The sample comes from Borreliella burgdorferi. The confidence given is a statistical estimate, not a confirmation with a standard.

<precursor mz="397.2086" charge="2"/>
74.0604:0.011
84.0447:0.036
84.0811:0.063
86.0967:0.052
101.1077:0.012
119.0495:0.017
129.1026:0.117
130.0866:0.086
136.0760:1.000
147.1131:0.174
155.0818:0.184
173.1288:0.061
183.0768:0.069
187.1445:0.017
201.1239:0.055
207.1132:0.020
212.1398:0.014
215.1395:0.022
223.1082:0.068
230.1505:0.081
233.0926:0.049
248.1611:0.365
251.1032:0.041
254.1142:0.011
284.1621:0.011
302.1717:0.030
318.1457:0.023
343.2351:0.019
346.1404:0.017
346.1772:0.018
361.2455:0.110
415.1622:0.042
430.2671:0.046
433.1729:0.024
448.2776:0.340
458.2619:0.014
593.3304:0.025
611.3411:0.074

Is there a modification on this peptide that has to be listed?
Yes: cyclisation to pyroglutamate on the N-terminus.

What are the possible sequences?
(-18.01)-EAYSLTK (firm, 99%)

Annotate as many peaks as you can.
immonium T at 74.0604 | a1 at 84.0447 | immonium K-NH3 at 84.0811 | immonium L/I at 86.0967 | immonium K at 101.1077 | y1-H2O at 129.1026 | y1-NH3 at 130.0866 | immonium Y at 136.0760 | y1 at 147.1131 | a2 at 155.0818 | int. SL-CO at 173.1288 | b2 at 183.0768 | int. LT-CO at 187.1445 | int. SL at 201.1239 | int. LT at 215.1395 | int. YS-CO at 223.1082 | y2-H2O at 230.1505 | int. YS-H2O at 233.0926 | y2 at 248.1611 | int. YS at 251.1032 | int. SLT-H2O at 284.1621 | int. SLT at 302.1717 | a3 at 318.1457 | y3-H2O at 343.2351 | b3 at 346.1404 | y3 at 361.2455 | b4-H2O at 415.1622 | y4-H2O at 430.2671 | b4 at 433.1729 | y4 at 448.2776 | y5-H2O at 593.3304 | y5 at 611.3411

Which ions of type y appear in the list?
y1, y2, y3, y4 and y5.